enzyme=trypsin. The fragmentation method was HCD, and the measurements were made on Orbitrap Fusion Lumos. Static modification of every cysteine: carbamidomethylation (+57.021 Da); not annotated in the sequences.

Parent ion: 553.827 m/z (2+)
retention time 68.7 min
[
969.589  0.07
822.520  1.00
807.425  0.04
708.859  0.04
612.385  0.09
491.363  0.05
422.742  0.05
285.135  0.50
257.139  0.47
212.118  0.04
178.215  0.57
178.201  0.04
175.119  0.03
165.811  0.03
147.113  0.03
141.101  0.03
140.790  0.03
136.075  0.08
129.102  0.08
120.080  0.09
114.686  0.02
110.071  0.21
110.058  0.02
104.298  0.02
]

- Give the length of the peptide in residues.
  9 residues.

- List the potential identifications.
  HFPIPLINR (confidence 0.98)

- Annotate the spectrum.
  m/z 110.071: immonium H
m/z 120.080: immonium F
m/z 175.119: y1
m/z 257.139: a2
m/z 285.135: b2
m/z 612.385: y5
m/z 822.520: y7
m/z 969.589: y8

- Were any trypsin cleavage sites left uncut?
  No missed cleavages.

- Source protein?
  E3 ubiquitin-protein ligase RNF213 (RNF213, Q63HN8), residues 3160 to 3168.

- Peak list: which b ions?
  b2.

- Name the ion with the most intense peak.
  m/z 822.520 is identified as y7, representing the last 7 residues (PIPLINR), charge 1+.